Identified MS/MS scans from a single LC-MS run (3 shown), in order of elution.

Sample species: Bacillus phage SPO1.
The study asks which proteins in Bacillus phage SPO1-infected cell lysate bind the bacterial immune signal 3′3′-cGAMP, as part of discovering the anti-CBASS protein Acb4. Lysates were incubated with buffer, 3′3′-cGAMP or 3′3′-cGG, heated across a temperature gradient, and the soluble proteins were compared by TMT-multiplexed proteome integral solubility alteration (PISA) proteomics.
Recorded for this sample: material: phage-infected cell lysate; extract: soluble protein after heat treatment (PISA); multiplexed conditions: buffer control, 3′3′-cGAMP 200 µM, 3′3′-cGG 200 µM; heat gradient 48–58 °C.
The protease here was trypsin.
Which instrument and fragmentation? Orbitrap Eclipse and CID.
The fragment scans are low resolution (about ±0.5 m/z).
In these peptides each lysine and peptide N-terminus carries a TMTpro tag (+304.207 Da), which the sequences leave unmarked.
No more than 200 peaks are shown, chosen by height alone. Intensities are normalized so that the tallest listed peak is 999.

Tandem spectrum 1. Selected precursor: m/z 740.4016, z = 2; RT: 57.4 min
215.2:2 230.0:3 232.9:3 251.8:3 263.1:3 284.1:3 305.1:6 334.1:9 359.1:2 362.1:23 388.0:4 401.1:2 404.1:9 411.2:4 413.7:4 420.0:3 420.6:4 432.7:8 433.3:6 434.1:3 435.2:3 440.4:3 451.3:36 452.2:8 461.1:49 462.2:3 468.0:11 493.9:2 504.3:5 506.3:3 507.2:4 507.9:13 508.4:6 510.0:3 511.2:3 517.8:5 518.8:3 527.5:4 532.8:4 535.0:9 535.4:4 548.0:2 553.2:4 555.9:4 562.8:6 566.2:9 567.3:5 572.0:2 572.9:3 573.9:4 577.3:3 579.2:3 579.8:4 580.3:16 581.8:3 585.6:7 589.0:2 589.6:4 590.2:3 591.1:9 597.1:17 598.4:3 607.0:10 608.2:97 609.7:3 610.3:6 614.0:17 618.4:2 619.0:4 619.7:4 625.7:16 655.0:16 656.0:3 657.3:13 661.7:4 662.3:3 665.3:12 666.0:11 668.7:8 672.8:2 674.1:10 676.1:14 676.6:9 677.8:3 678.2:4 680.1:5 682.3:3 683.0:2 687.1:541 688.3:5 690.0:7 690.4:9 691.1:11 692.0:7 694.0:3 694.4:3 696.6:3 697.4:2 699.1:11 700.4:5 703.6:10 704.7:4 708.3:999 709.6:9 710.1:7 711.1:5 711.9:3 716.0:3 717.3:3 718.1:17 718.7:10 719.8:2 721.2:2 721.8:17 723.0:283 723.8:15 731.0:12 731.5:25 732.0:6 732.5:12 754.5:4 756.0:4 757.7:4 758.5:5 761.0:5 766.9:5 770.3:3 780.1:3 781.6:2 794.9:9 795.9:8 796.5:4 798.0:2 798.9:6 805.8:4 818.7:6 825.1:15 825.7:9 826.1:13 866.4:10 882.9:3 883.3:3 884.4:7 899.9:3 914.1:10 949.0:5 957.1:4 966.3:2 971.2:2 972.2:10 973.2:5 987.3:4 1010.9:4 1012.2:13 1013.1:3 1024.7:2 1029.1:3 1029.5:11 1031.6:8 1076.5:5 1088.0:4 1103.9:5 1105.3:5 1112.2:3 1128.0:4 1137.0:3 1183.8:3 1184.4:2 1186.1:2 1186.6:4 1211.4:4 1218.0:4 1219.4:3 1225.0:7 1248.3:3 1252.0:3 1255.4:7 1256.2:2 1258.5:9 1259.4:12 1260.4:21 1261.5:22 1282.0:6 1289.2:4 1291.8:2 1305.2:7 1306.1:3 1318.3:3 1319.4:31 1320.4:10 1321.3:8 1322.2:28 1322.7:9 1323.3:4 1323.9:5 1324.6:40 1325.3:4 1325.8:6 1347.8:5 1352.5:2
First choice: YEEVM[Oxidation]GK (prob. 95%)
Molecular formula: C53[13C]14H108N10[15N]4O20S
Mass error: -3.4 ppm
Cleavages seen: 1 of 6
Order not fixed by the main ion series: Y1-G6
Fragment annotation: 708.3 b_3-H2O; 451.3 y_1; 452.2 y_1 isotope

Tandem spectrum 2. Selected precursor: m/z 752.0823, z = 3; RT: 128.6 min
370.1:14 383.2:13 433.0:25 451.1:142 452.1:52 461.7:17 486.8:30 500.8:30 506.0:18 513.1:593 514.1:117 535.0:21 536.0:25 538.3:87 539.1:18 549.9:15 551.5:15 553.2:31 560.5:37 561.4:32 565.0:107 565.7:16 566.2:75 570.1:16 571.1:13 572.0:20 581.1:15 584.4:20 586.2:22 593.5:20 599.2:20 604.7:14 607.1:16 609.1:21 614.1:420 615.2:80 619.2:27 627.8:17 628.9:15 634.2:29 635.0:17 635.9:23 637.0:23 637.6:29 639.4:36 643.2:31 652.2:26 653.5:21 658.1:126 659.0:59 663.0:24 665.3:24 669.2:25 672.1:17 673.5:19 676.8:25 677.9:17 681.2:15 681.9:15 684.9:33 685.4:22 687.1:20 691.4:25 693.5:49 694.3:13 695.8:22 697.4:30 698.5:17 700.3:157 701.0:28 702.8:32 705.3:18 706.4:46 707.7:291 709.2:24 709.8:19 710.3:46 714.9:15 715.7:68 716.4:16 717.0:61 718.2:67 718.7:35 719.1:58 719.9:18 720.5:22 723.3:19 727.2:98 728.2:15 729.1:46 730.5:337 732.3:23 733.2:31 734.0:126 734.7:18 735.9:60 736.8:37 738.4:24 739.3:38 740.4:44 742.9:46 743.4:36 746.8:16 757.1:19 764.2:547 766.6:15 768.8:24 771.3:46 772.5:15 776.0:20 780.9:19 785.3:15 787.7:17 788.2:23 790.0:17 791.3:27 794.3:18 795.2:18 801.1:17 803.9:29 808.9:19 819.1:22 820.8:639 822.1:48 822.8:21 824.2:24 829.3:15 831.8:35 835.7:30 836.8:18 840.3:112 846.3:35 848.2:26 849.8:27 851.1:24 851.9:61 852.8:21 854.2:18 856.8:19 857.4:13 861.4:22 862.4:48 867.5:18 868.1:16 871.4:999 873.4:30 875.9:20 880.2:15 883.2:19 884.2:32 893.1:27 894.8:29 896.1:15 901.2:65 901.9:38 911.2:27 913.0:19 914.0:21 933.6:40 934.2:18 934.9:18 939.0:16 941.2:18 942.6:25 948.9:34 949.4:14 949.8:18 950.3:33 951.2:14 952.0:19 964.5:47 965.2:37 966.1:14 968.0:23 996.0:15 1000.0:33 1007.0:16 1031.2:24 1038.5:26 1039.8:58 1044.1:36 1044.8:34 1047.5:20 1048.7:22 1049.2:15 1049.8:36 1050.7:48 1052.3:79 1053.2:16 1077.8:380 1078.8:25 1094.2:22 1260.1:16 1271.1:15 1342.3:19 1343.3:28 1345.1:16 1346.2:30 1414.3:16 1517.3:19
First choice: QADQGPVEGEVILTPIQR (prob. 90%)
Molecular formula: C92[13C]7H165N25[15N]2O32
Mass error: -1.7 ppm
Cleavages seen: 9 of 17
Order not fixed by the main ion series: A2-D3, Q4-P6, V7-E8, G9-E10, P15-R18
Fragment annotation: 871.4 b_14 2+; 820.8 b_13 2+; 513.1 y_4; 764.2 b_12 2+; 614.1 y_5; 707.7 b_11 2+; 451.1 b_6 2+; 658.1 b_10 2+; 514.1 y_4 isotope; 840.3 y_7; 565.0 b_8 2+; 727.2 y_6; 615.2 y_5 isotope; 901.2 b_6; 619.2 b_3; 433.0 b_1; 709.2 y_6-H2O; 728.2 y_6 isotope

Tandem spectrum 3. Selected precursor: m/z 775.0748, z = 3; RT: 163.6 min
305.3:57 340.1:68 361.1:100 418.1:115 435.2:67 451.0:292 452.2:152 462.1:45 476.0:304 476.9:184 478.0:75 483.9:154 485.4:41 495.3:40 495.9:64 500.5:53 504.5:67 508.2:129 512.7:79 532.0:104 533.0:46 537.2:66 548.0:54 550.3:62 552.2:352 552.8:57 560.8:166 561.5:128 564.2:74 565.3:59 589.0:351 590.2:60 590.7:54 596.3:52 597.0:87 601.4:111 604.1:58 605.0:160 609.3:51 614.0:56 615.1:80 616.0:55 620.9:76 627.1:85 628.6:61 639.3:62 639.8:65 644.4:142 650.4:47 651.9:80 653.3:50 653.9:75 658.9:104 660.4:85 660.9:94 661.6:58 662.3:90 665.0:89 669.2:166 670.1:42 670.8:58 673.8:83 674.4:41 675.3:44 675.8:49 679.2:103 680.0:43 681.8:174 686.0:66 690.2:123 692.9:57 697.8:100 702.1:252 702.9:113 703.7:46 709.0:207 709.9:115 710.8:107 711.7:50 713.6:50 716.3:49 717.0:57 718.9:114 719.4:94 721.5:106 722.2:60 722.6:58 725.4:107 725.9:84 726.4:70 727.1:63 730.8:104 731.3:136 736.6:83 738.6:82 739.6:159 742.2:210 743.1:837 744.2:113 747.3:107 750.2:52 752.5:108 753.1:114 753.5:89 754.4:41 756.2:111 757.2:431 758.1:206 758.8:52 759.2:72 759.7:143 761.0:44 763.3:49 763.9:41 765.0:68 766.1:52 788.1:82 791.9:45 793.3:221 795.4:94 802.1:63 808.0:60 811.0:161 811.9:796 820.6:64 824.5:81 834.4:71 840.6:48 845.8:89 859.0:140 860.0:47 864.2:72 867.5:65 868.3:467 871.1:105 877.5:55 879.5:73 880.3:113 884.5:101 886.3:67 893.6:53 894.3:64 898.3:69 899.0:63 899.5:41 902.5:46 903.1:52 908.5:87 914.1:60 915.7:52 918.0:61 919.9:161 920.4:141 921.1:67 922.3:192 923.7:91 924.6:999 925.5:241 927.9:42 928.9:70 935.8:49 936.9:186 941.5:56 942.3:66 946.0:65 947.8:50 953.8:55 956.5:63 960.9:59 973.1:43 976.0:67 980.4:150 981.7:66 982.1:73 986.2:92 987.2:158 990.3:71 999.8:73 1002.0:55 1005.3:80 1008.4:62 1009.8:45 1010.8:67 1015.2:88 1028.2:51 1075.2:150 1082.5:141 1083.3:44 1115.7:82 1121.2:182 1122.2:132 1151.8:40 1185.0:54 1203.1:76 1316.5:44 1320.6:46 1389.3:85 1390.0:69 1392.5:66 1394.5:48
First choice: M[Oxidation]VAGLESISEGNLLIDGER (prob. 90%)
Molecular formula: C92[13C]7H168N24[15N]2O35S
Mass error: -1.5 ppm
Cleavages seen: 9 of 18
Order not fixed by the main ion series: M1-G4, L5-S7, I8-E10, N12-L13, G17-E18
Fragment annotation: 924.6 b_15 2+; 811.9 b_13 2+; 868.3 b_14 2+; 757.2 y_14-H2O 2+; 589.0 y_5; 476.0 y_4; 702.1 y_6; 669.2 b_10 2+; 1075.2 b_18 2+; 702.9 y_6 isotope; 679.2 b_4; 697.8 b_11 2+; 361.1 y_3; 986.2 y_9; 1008.4 b_7; 590.2 y_5 isotope; 1394.5 b_11; 680.0 b_4 isotope